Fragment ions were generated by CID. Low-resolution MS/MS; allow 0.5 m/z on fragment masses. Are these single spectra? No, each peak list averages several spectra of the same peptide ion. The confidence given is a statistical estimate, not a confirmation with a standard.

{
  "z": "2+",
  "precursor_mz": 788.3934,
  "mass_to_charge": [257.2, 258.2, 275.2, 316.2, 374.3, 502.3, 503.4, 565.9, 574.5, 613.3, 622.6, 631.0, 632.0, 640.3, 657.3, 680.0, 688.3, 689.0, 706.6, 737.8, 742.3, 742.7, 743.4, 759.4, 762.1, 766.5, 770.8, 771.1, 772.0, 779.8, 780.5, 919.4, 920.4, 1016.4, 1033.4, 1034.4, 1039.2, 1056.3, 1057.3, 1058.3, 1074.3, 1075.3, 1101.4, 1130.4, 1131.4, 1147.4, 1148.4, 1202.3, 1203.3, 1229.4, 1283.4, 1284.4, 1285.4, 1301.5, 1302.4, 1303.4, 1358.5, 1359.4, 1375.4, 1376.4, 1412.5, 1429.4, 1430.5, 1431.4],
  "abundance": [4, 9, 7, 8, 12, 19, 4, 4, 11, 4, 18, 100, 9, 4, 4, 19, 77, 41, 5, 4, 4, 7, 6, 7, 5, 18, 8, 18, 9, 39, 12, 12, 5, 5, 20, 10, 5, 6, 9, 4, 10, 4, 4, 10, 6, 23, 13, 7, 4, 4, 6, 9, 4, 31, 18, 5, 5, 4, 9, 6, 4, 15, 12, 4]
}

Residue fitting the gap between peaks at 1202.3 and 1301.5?
The match is valine (V): gap 99.2, residue mass 99.1.

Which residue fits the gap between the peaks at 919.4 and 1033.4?
Delta = 114.0; match: asparagine (N) (residue mass 114.0).

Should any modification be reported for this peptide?
Yes, list carbamidomethylation on C7.

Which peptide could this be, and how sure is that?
{"TVDLNNC[Carbamidomethyl]QEKVQK": "almost certain, 99%"}

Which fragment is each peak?
275.2 y2, 316.2 b3, 374.3 y3, 502.3 y4, 503.4 y4 isotope, 574.5 y9++, 613.3 y5-H2O, 631.0 y10++ or y5, 640.3 b6-NH3, 657.3 b6, 688.3 y11++, 737.8 y12++, 742.3 y6-NH3, 759.4 y6, 919.4 y7, 920.4 y7 isotope, 1016.4 y8-NH3, 1033.4 y8, 1034.4 y8 isotope, 1056.3 b9-H2O, 1057.3 b9-NH3, 1058.3 b9-NH3 isotope, 1074.3 b9, 1075.3 b9 isotope, 1130.4 y9-NH3, 1131.4 y9-NH3 isotope, 1147.4 y9, 1148.4 y9 isotope, 1202.3 b10, 1203.3 b10 isotope, 1283.4 b11-H2O, 1284.4 b11-NH3, 1285.4 b11-NH3 isotope, 1301.5 b11, 1302.4 b11 isotope, 1358.5 y11-NH3, 1359.4 y11-NH3 isotope, 1375.4 y11, 1376.4 y11 isotope, 1412.5 b12-NH3, 1429.4 b12, 1430.5 b12 isotope

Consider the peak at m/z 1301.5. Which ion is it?
That's b11 at m/z 1301.5, in other words the first 11 residues (TVDLNNCQEKV), charge 1+.

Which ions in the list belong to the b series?
b3, b6, b9, b10, b11 and b12.

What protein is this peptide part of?
Vitellogenin-2 (VTG2, P02845), residues 182 to 194.